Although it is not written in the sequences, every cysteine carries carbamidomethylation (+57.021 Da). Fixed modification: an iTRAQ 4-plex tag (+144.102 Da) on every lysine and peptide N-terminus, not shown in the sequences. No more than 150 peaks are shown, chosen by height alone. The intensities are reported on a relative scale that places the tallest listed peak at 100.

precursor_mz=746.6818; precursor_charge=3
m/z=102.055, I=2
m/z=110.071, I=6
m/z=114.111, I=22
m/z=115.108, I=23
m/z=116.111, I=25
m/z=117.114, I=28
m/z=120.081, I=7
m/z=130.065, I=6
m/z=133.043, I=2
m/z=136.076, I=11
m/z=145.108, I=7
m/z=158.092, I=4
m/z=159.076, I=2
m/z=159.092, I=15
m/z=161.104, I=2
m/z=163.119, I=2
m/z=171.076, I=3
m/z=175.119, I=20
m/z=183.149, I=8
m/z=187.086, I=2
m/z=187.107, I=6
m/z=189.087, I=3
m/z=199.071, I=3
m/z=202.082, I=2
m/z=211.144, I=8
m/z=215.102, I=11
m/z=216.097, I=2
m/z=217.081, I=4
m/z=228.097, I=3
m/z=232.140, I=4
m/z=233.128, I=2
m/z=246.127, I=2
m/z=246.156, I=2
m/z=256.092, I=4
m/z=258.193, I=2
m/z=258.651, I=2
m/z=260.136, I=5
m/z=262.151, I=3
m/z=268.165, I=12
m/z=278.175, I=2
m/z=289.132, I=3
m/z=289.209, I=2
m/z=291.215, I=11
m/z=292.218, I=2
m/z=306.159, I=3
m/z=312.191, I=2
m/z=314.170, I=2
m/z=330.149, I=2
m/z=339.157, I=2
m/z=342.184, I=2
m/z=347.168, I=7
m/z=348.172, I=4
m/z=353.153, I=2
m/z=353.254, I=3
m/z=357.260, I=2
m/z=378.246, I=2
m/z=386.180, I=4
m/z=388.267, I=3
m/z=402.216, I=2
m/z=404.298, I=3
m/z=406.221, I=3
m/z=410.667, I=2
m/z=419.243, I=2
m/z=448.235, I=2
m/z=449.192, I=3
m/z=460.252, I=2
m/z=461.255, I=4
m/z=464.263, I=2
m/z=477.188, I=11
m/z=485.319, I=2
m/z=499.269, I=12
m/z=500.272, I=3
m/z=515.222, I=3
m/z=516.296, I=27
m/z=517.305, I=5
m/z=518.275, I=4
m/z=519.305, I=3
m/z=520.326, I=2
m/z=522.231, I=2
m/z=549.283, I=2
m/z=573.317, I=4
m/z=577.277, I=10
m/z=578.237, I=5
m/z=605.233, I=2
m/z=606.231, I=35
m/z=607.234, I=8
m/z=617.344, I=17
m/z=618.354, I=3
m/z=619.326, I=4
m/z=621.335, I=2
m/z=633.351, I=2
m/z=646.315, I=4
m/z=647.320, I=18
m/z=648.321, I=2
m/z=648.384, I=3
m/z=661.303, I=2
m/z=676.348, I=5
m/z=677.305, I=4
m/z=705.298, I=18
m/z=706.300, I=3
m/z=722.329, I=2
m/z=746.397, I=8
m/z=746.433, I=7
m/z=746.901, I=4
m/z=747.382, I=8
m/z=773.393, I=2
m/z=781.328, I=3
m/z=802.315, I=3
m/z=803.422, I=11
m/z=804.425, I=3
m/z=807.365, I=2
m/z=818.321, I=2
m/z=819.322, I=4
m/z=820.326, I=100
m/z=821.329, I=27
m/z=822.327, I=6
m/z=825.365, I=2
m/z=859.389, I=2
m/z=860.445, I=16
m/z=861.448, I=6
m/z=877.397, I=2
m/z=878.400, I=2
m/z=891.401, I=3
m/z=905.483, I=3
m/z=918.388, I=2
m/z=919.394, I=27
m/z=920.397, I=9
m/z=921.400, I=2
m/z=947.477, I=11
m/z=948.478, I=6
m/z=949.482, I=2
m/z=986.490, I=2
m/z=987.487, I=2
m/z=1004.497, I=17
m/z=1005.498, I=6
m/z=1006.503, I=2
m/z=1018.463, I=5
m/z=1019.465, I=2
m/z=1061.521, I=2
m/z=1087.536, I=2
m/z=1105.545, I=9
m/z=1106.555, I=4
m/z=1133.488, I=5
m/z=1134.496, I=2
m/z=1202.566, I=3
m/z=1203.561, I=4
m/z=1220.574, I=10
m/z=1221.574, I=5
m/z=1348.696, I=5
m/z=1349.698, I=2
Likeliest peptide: DGCEVDVVDTGSGWTPLMR (prob. 0.99)
Theoretical neutral mass: 2237.0215 Da
Precursor error: +0.9 ppm
Protein match: Fibronectin type 3 and ankyrin repeat domains 1 protein (Fank1, Q9DAM9)
Protein's organism: Mus musculus
Ions assigned: 102.055 = E immonium | 114.111 = reporter ion | 115.108 = reporter ion | 116.111 = reporter ion | 117.114 = reporter ion | 133.043 = C(cam) immonium | 145.108 = whole tag | 158.092 = y1-NH3 | 159.076 = internal TG | 159.092 = W immonium | 175.119 = y1 | 183.149 = internal PL-CO | 187.107 = internal VD-CO | 189.087 = internal DT-CO | 199.071 = internal DT-H2O | 202.082 = internal GSG | 211.144 = internal PL | 215.102 = internal VD | 217.081 = internal DT | 232.140 = a1 | 258.651 = y4^2 | 260.136 = b1 | 289.132 = y2-NH3 | 306.159 = y2 | 312.191 = internal TPL | 314.170 = internal VDV | 342.184 = internal PLM | 402.216 = y6^2 | 419.243 = y3 | 449.192 = a3 | 477.188 = b3 | 499.269 = y4-NH3 | 500.272 = y4-NH3 M+1 | 516.296 = y4 | 578.237 = a4 | 606.231 = b4 | 607.234 = b4 M+1 | 617.344 = y5 | 677.305 = a5 | 705.298 = b5 | 706.300 = b5 M+1 | 802.315 = b6-H2O | 803.422 = y6 | 804.425 = y6 M+1 | 820.326 = b6 | 821.329 = b6 M+1 | 822.327 = b6 M+2 | 860.445 = y7 | 861.448 = y7 M+1 | 891.401 = a7 | 919.394 = b7 | 920.397 = b7 M+1 | 921.400 = b7 M+2 | 947.477 = y8 | 948.478 = y8 M+1 | 949.482 = y8 M+2 | 986.490 = y9-H2O | 987.487 = y9-H2O M+1 | 1004.497 = y9 | 1005.498 = y9 M+1 | 1006.503 = y9 M+2 | 1018.463 = b8 | 1019.465 = b8 M+1 | 1087.536 = y10-H2O | 1105.545 = y10 | 1106.555 = y10 M+1 | 1133.488 = b9 | 1134.496 = b9 M+1 | 1202.566 = y11-H2O | 1203.561 = y11-H2O M+1 | 1220.574 = y11 | 1221.574 = y11 M+1

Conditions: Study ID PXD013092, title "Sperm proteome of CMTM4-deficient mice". Sample source (organism): Mus musculus. Sample details: material: sperm; itraq mix: Cmtm4 knockout and wild type. Cleavage enzyme: trypsin. MS instrument: Q Exactive.